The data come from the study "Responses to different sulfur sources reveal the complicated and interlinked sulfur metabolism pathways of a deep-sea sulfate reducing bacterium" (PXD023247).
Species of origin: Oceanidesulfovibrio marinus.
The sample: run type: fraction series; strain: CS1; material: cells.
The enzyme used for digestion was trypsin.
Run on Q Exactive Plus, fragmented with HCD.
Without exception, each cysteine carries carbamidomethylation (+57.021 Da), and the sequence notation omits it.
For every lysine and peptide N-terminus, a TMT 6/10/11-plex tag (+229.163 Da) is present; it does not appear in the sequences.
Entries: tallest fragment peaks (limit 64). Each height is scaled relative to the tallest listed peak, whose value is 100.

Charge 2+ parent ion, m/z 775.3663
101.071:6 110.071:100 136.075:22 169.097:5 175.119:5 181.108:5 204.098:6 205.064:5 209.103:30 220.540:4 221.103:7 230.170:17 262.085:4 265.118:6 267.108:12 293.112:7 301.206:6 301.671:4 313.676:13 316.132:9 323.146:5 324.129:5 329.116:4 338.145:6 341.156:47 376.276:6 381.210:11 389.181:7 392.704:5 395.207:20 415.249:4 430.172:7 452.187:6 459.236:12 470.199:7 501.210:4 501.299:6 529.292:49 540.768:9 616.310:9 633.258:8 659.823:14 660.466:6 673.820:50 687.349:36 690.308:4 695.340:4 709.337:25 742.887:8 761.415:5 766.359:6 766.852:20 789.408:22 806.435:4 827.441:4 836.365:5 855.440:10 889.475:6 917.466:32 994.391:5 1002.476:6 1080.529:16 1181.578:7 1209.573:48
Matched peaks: y2 at 204.098; y3 at 341.156; y4 at 470.199; y5 at 633.258; b1 at 301.206; b3 at 415.249; b4 at 529.292; b6 at 789.408; b7 at 917.466; b8 at 1080.529; b9 at 1209.573; b10^2+ at 673.820; b11^2+ at 709.337; y3-18 at 323.146; y3-17 at 324.129; y4-18 at 452.187; a4 at 501.299; a6 at 761.415; a7 at 889.475; a9 at 1181.578; prec-18^2+ at 766.359; prec-17^2+ at 766.852; int HA-28 at 181.108; int HA at 209.103; int YE-28 at 265.118; int EH at 267.108; int YE at 293.112; int EHA at 338.145; int PYQ at 389.181; int YEH at 430.172; int YEHA at 501.210; immonium Q at 101.071; immonium H at 110.071; immonium Y at 136.075; intact tag at 230.170
Leading candidate: AGGNPYQYEHAN (confident)
Modifications: only the fixed ones | Calculated mass: 1548.7160 Da | Error: +1.3 ppm | Intensity explained: 72% | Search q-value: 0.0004 | Order not shown by the fragments: P5-Y6